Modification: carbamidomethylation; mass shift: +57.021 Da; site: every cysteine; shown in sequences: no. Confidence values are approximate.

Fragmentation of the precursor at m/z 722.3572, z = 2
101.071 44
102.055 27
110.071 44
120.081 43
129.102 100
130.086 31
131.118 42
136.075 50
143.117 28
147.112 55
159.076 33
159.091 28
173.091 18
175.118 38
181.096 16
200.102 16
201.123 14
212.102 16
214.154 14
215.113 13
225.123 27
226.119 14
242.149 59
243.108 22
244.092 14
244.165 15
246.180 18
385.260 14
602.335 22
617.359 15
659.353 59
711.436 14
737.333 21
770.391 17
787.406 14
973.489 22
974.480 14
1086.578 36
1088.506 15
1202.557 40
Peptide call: IQNDWQGPQMVK (firm, 99%)
Modified residues: none | Molecular formula: C63H98N18O19S | Intensity explained: 49% | Cleavages seen: 8 of 11 | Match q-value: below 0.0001 | Neutral mass: 1442.700 Da | Order not shown by the fragments: I1-Q2, P8-M10
Annotation:
- 129.10: y1-H2O+
- 242.15: b2+
- 659.35: y6+
- 147.11: y1+
- 101.07: Q immonium
- 1202.56: y10+
- 130.09: y1-NH3+
- 159.09: W immonium
- 225.12: b2-NH3+
- 973.49: y8+
- 602.34: y5+
- 246.18: y2+
- 770.39: y7-NH3+
- 1088.51: y9+
- 214.15: a2+
- 787.41: y7+

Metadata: The material is from Phaeodactylum tricornutum. Sample conditions: material: cells. The digestion used trypsin. Measured on Q Exactive Plus.